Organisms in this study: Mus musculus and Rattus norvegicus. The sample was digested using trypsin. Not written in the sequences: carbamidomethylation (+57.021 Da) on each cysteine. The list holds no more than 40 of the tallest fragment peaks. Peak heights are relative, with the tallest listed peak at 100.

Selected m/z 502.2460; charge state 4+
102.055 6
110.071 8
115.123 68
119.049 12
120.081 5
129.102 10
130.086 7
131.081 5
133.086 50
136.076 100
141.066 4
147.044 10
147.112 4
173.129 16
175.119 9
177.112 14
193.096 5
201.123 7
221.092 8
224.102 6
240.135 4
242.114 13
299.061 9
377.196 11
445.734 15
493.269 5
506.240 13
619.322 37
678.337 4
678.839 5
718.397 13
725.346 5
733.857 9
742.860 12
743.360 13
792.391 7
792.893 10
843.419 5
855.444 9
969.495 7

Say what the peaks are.
* 136.076 = Imm-Y
* 619.322 = y5
* 173.129 = int. TV-CO
* 743.360 = y12(2+) 13C
* 506.240 = y4
* 718.397 = y6
* 742.860 = y12(2+)
* 377.196 = y3
* 792.893 = y13(2+) 13C
* 855.444 = y7
* 175.119 = y1
* 733.857 = y12-H2O(2+)
* 221.092 = b2
* 110.071 = Imm-H
* 792.391 = y13(2+)
* 969.495 = y8
* 201.123 = int. TV
* 102.055 = Imm-E
* 678.839 = y11(2+) 13C
* 193.096 = a2
* 678.337 = y11(2+)

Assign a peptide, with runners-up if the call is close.
YGTTVEEEKNHVLEMAR
Match probability: 99%
Competing matches: none